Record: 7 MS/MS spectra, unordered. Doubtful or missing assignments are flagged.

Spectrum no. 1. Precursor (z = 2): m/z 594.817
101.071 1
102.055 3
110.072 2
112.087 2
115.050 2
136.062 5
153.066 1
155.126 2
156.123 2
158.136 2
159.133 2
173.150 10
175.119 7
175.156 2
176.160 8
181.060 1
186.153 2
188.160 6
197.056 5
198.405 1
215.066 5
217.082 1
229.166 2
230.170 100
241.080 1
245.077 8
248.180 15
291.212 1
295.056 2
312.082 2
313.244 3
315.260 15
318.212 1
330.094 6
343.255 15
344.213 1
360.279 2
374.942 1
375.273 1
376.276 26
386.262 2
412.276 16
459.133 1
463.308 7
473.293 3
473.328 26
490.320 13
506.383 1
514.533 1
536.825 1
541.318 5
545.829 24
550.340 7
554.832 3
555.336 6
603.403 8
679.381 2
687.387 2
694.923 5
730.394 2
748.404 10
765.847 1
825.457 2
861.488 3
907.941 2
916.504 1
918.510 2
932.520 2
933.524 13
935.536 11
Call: no peptide assigned

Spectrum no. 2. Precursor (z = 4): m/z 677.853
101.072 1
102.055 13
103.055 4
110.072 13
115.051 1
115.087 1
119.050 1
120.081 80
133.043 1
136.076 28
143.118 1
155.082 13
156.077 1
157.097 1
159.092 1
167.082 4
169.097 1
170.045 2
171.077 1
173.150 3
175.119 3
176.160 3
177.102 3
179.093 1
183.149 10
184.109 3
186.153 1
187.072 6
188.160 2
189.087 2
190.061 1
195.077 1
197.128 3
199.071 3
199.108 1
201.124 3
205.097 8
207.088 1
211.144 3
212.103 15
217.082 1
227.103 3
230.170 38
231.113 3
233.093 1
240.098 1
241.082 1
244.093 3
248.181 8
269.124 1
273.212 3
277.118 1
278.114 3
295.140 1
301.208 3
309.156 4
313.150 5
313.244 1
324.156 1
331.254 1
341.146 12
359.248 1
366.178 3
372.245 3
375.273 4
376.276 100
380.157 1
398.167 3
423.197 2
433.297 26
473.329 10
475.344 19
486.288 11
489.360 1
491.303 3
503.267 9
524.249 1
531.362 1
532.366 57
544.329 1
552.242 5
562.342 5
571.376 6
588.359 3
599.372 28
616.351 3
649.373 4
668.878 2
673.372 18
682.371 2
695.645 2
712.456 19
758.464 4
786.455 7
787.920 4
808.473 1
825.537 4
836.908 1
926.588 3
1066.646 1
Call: unidentified

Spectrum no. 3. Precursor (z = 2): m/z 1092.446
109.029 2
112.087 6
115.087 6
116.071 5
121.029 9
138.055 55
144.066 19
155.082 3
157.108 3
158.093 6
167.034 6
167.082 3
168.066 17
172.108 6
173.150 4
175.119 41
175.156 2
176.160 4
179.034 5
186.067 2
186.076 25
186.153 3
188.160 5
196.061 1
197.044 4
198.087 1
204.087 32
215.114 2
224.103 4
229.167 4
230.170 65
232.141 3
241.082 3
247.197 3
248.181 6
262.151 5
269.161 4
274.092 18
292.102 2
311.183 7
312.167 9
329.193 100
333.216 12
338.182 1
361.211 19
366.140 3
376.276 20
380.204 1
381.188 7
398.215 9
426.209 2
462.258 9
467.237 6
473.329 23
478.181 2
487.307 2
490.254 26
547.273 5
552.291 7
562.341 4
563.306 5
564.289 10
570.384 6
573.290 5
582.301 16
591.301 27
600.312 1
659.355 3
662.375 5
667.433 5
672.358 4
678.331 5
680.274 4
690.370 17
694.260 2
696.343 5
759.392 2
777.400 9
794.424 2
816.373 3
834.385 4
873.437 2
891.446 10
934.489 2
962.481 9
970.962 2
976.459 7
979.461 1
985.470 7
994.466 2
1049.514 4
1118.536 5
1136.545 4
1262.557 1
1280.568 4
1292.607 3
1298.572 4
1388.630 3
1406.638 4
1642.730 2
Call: (tmt)-METVSNASSSS(ph)NPSS(ph)PGR, moderate, 65%; (tmt)-METVSNASSS(ph)SNPSS(ph)PGR, very weak, 20%; (tmt)-METVSNASS(ph)SSNPSS(ph)PGR, very weak, 10%
These differ only in where the modification sits.
Source protein: Sister chromatid cohesion protein PDS5 homolog B (PDS5B, Q9NTI5)
Fragment matches, assuming the first: 175.119 y1 +R, 232.141 y2 +G, 329.193 y3 +P, 680.274 y6 +PSS(ph), 361.211 b1 +(tmt)-M, 490.254 b2 +E, 591.301 b3 +T, 690.370 b4 +V, 777.400 b5 +S, 891.446 b6 +N, 962.481 b7 +A, 1049.514 b8 +S, 1136.545 b9 +S, 157.108 y1-H2O, 158.093 y1-NH3, 215.114 y2-NH3, 311.183 y3-H2O, 312.167 y3-NH3, 398.215 y4-H3PO4, 478.181 y4-H2O, 582.301 y6-H3PO4, 696.343 y7-H3PO4, 573.290 b3-H2O, 672.358 b4-H2O, 759.392 b5-H2O, 873.437 b6-H2O, 1118.536 b9-H2O, 1292.607 b11-H3PO4, 1406.638 b12-H3PO4, 333.216 a1, 462.258 a2, 563.306 a3, 662.375 a4, 934.489 a7, 155.082 int(PG), 112.087 imm R-NH3, 230.170 intact tag

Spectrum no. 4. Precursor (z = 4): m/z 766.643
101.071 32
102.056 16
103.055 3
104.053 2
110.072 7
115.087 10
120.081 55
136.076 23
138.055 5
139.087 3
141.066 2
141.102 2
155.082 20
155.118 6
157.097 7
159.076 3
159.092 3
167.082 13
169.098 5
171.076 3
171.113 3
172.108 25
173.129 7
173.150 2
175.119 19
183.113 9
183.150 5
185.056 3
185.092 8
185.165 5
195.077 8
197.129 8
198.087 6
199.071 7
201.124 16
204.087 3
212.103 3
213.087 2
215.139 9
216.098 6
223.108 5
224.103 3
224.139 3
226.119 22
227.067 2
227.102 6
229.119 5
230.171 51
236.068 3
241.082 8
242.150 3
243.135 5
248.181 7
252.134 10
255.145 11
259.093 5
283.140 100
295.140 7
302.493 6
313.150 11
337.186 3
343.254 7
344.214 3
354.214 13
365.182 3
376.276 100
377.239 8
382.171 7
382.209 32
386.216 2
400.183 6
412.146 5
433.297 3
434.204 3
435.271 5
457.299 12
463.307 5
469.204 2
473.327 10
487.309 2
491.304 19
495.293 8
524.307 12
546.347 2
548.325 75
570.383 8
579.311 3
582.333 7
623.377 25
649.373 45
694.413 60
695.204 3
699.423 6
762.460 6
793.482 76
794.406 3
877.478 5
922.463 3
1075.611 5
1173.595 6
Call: unidentified

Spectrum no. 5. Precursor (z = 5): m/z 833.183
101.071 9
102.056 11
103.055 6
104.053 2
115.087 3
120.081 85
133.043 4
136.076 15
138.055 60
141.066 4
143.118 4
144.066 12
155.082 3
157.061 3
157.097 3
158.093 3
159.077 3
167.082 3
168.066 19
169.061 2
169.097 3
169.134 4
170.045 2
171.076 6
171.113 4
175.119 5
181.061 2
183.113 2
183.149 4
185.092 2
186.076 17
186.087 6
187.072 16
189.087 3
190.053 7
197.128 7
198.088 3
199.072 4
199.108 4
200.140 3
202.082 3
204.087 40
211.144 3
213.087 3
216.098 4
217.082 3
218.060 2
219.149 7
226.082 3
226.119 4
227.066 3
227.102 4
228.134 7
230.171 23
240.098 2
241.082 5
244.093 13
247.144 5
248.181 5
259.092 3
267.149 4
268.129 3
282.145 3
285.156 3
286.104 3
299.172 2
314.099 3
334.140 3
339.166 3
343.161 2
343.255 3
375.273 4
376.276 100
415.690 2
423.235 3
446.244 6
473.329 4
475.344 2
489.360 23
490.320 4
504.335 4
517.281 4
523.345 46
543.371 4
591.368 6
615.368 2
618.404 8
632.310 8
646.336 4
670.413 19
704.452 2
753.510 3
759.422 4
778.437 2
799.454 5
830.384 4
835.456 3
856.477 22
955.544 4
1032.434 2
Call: none found

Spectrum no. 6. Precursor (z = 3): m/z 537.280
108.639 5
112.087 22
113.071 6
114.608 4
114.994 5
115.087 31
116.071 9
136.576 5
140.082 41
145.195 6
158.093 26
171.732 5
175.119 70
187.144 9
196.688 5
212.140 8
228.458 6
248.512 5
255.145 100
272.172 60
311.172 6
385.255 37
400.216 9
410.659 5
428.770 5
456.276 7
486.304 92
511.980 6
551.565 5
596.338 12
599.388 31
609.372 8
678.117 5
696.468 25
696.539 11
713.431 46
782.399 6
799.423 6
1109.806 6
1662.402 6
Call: (tmt)-RSAS(ph)ADNLTLPR, strong, 85%; (tmt)-RS(ph)ASADNLTLPR, very weak, 15%
These differ only in where the modification sits.
Backbone bonds with an ion: 6 of 11
Source protein: Cyclin-Y (CCNY, Q8ND76)
Fragment matches, assuming the first: 175.119 y1 +R, 272.172 y2 +P, 385.255 y3 +L, 486.304 y4 +T, 599.388 y5 +L, 713.431 y6 +N, 158.093 y1-NH3, 255.145 y2-NH3, 456.276 b2-NH3, 799.423 b6-H3PO4, 400.216 b6-H3PO4(2+), 112.087 imm R-NH3

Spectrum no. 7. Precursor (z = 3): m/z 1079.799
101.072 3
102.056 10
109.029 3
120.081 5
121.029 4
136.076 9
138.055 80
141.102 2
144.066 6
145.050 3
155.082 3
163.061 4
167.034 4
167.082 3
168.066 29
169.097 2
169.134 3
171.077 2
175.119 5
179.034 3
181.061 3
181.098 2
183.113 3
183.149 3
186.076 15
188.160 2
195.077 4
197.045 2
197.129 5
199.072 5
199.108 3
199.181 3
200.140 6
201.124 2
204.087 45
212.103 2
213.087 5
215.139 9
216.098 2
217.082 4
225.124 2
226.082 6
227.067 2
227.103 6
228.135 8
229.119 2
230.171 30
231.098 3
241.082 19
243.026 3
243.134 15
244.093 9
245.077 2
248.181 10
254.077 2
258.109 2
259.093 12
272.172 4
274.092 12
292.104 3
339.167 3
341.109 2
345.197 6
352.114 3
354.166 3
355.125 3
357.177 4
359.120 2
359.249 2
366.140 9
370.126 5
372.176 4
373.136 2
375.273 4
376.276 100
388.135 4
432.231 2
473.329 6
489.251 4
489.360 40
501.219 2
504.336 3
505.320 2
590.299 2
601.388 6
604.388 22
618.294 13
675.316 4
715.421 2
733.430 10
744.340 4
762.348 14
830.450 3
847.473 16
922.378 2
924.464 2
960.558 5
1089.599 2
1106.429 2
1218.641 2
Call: none found

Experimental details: Origin (species): Homo sapiens. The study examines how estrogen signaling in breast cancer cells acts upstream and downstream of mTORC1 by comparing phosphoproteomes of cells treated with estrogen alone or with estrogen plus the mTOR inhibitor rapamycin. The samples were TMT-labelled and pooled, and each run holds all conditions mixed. Instrument = Q Exactive.